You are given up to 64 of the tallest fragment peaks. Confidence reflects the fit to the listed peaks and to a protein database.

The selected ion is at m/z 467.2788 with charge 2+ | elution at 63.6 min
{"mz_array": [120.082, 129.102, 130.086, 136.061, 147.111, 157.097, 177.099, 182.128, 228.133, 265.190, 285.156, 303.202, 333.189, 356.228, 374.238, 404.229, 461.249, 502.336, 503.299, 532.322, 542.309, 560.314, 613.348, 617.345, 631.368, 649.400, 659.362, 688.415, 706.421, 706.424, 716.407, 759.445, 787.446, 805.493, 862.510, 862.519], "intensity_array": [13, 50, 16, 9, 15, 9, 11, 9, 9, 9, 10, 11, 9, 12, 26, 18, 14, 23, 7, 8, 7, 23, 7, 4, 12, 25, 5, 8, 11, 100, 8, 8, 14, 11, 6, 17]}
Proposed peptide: AGVGFKAGVK (secure, 99%)
Precursor error: -1.4 ppm
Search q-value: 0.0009
Order taken from the database: G8-V9
Matched peaks:
- 147.11: y1
- 303.20: y3
- 374.24: y4
- 502.34: y5
- 649.40: y6
- 706.42: y7
- 805.49: y8
- 862.51: y9
- 228.13: b3
- 285.16: b4
- 560.31: b6
- 787.45: b9
- 129.10: y1-H2O
- 130.09: y1-NH3
- 356.23: y4-H2O
- 542.31: b6-H2O
- 613.35: b7-H2O
- 532.32: a6
- 759.45: a9
- 157.10: int. GV
- 333.19: int. GFK
- 404.23: int. GFKA
- 120.08: imm. F

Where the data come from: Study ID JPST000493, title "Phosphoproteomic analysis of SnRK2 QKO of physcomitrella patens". The sample: organism: Physcomitrella patens. Proteins were proteolysed with trypsin. Data acquired on TripleTOF 5600.